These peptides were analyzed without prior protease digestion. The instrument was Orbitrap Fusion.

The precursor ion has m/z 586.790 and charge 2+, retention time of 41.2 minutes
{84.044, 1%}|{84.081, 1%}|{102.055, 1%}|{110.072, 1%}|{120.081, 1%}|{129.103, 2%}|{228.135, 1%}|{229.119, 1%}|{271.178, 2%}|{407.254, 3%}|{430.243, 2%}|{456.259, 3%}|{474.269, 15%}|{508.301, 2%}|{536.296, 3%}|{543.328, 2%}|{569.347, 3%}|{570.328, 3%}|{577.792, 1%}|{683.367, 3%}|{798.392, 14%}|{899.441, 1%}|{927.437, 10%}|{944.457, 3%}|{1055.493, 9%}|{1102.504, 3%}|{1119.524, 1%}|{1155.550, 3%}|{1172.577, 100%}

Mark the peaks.
b3 +RLH (407.254); b4 +E (536.296); b5 +F (683.367); b6 +D (798.392); b7 +E (927.437); b8 +Q (1055.493); y2-H2O (228.135); y2-NH3 (229.119); a4 (508.301); a7 (899.441); parent-H2O^2+ (577.792); parent (1172.577); immonium E-H2O (84.044); immonium E (102.055); immonium H (110.072); immonium F (120.081)

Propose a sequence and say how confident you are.
RLHEFDEQV (99%)

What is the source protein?
E3 ubiquitin-protein ligase HERC2 (HERC2, O95714), residues 4638 to 4646.

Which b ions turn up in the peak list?
b3, b4, b5, b6, b7 and b8.

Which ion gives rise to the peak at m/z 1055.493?
Peak m/z 1055.493 -> b8: the first 8 residues (RLHEFDEQ), charge 1+.